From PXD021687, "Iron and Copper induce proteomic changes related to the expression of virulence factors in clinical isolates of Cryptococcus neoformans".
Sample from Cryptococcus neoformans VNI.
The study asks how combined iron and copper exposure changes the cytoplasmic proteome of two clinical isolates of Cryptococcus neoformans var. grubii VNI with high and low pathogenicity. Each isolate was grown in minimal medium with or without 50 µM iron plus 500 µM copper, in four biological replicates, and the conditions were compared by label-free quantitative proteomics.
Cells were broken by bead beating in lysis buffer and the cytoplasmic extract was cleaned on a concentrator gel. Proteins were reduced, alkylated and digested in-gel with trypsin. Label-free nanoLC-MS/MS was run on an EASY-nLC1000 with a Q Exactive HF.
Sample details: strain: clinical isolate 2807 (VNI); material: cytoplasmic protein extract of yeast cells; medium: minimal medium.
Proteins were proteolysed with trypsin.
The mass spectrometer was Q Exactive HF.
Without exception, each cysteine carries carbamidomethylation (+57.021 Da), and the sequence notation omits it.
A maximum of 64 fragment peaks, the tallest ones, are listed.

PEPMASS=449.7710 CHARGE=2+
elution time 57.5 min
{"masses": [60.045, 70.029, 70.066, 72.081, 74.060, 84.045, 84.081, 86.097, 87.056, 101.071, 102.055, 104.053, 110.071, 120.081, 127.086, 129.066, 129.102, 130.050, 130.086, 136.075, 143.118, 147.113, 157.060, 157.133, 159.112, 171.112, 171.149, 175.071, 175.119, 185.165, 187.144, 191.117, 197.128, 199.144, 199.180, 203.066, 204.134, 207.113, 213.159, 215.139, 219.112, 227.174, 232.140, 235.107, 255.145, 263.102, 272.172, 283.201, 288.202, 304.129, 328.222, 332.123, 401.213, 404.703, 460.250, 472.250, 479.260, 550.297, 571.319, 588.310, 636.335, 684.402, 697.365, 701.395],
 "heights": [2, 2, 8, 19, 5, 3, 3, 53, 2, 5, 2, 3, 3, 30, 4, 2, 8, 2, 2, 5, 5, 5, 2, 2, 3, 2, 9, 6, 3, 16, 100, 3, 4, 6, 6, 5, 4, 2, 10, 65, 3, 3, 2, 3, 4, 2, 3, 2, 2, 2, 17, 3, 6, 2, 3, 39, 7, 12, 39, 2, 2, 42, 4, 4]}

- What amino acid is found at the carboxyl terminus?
  R = arginine.

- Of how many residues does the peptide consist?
  A total of 8 residues.

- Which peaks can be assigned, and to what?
  y1+ +R at 175.119 | y2+ +P at 272.172 | y5+ +TTP at 571.319 | y6+ +I at 684.402 | b2+ +TL at 215.139 | b3+ +I at 328.222 | y2-NH3+ at 255.145 | b2-H2O+ at 197.128 | a1+ at 74.060 | a2+ at 187.144 | internal-LI-CO at 199.180 | internal-LI at 227.174 | imm(P) at 70.066 | imm(L/I) at 86.097

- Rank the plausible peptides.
  1. TLITTPPR, probability 95%

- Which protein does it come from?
  NADH-ubiquinone oxidoreductase subunit 8 (CNAG_05041, J9VLI2), residues 22 to 29.

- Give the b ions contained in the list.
  b2 and b3.